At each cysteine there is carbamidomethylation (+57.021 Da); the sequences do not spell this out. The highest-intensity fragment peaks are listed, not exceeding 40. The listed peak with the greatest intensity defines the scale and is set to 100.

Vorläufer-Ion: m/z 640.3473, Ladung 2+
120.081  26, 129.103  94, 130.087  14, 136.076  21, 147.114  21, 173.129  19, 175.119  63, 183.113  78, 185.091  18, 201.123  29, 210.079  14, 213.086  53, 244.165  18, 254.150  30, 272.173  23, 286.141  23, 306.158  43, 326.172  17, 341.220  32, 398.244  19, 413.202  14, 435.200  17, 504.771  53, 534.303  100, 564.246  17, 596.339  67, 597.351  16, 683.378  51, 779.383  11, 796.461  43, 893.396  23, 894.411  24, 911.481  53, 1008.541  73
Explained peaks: 147.114 = y1 | 244.165 = y2 | 341.220 = y3 | 398.244 = y4 | 596.339 = y6 | 683.378 = y7 | 796.461 = y8 | 911.481 = y9 | 1008.541 = y10 | 504.771 = y10^2 | 201.123 = b2 | 129.103 = y1-H2O | 130.087 = y1-NH3 | 183.113 = b2-H2O | 254.150 = b3-H2O | 173.129 = a2 | 185.091 = internal SP | 213.086 = internal PD | 286.141 = internal SPT | 326.172 = internal PDL | 413.202 = internal PDLS
First choice: LSAPDLSPTGPPK 99%
Formula: C57H94N14O19
Monoisotopic mass: 1278.6820 Da
Error: -1.5 ppm
Explained intensity: 67%
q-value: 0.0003
Protein match: Sorbin and SH3 domain containing 2 (Sorbs2, A0A8I6ABV1)
Location: 329-341
Organism: Rattus norvegicus
Order not shown by the fragments: L1-S2, P8-T9

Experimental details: The sample material stems from Rattus norvegicus. Recorded for this sample: material: neonatal cardiomyocyte and sympathetic neuron co-culture cells; treatment: co-culture with sympathetic stellate neurons. Digested with trypsin. Instrument for these spectra: Q Exactive.